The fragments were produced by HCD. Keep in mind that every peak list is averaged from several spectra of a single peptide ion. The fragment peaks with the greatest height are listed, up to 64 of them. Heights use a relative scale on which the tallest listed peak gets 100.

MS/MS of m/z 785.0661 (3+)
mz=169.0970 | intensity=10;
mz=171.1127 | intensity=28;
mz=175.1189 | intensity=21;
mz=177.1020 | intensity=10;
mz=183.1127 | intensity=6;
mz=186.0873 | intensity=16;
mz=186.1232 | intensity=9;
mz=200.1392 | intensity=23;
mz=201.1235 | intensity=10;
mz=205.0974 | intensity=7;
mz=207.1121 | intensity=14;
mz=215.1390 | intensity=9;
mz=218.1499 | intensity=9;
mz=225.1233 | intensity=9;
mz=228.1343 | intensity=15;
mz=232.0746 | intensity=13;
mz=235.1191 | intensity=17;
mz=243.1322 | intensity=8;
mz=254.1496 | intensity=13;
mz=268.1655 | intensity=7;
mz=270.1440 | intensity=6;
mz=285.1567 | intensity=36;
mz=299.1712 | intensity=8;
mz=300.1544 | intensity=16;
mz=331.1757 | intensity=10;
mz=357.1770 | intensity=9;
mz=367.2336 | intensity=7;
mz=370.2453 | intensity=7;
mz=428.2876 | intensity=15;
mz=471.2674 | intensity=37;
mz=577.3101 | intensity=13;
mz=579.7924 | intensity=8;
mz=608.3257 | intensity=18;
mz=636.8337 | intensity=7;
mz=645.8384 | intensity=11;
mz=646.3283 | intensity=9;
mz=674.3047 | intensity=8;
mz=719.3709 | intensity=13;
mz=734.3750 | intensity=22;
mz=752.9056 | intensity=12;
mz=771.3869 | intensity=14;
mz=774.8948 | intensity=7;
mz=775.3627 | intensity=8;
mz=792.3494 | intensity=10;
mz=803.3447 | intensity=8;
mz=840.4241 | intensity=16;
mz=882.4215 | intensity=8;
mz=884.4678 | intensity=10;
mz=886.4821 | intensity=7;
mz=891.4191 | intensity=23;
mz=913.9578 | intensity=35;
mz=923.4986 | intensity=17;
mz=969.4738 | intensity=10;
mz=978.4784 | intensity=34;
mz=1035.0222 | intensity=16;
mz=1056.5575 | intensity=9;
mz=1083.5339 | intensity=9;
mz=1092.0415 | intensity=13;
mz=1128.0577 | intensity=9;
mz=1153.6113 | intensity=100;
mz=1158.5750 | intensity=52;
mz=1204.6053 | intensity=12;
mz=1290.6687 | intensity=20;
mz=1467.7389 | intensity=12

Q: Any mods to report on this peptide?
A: No reportable modification.

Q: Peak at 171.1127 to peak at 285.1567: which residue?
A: Spacing 114.0440 -> asparagine (N), residue mass 114.0429.

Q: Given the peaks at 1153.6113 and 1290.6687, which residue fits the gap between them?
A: Delta = 137.0574; match: histidine (H) (residue mass 137.0589).

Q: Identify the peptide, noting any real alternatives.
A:
1. VANLEFNQFHPTALYHPQAR | confident

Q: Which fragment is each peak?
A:
171.1127	b2
175.1189	y1
186.0873	internal AN
200.1392	internal NL-CO
215.1390	internal LE-CO
225.1233	internal LE-H2O
228.1343	internal NL
235.1191	internal HP
243.1322	internal LE
270.1440	internal PTA
285.1567	b3
299.1712	internal ANL
357.1770	internal NLE
471.2674	y4
577.3101	y10++
608.3257	y5
636.8337	y11-H2O++
645.8384	y11++
719.3709	y12++
771.3869	y6
774.8948	y13-NH3++
840.4241	y14++
884.4678	y7
913.9578	y15++
969.4738	y16-H2O++
978.4784	y16++
1035.0222	y17++
1056.5575	y9
1083.5339	y18-NH3++
1092.0415	y18++
1153.6113	y10
1290.6687	y11